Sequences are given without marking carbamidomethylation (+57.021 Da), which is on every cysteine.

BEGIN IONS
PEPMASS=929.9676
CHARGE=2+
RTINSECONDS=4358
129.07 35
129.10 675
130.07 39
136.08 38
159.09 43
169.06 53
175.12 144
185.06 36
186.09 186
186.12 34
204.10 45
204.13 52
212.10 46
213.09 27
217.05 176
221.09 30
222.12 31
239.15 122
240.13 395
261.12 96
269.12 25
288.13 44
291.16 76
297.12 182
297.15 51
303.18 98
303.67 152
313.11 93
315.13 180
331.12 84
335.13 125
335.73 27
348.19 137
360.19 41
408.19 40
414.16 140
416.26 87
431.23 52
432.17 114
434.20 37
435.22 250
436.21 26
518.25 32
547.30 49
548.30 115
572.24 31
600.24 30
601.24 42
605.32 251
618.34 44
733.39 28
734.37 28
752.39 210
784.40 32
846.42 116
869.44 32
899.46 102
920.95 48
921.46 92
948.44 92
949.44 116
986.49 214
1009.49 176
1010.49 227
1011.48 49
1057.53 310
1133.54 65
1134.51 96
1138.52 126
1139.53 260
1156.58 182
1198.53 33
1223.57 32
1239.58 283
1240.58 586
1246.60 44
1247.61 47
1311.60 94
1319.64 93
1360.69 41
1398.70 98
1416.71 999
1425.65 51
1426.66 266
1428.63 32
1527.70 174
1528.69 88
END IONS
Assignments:
204.13 y2
291.16 y3
348.19 y4
435.22 y5
548.30 y6
605.32 y7
752.39 y8
899.46 y9
986.49 y10
1057.53 y11
1156.58 y12
1319.64 y13
1416.71 y14
315.13 b3
129.10 y1-H2O
186.12 y2-H2O
734.37 y8-H2O
1398.70 y14-H2O
169.06 b2-H2O
297.12 b3-H2O
784.40 b7-H2O
920.95 prec-H2O 2+
921.46 prec-NH3 2+
360.19 internal-PYV
431.23 internal-PYVA
136.08 imm Y
Leading candidate: EGQKPYVASFFGLSGSGK
Confidence in the match: confident, 99%
Calculated monoisotopic mass: 1857.9261 Da
Intensity explained: 43%
Backbone bonds with an ion: 14 of 17
Neutral mass: 1857.921 Da
Order not shown by the fragments: E1-Q3, G17-K18
Probably co-isolated: DSQTWTEYNNAMLQR/2 at m/z 928.91, with y1 175.12, y2 303.18, b3 331.12, y3 416.26, b4 432.17, y4 547.30, y5 618.34, y7 846.42, y8 1009.49, y9 1138.52, y10 1239.58, y11 1425.65

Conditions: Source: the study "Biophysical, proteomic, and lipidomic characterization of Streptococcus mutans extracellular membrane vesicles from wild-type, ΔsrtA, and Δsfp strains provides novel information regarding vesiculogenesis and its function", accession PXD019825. The sample is from Streptococcus mutans serotype C. Conditions of this sample: material: cytoplasmic membrane; medium: Terleckyj defined medium; genotype: wild type. The digestion used trypsin. Run on Q Exactive HF.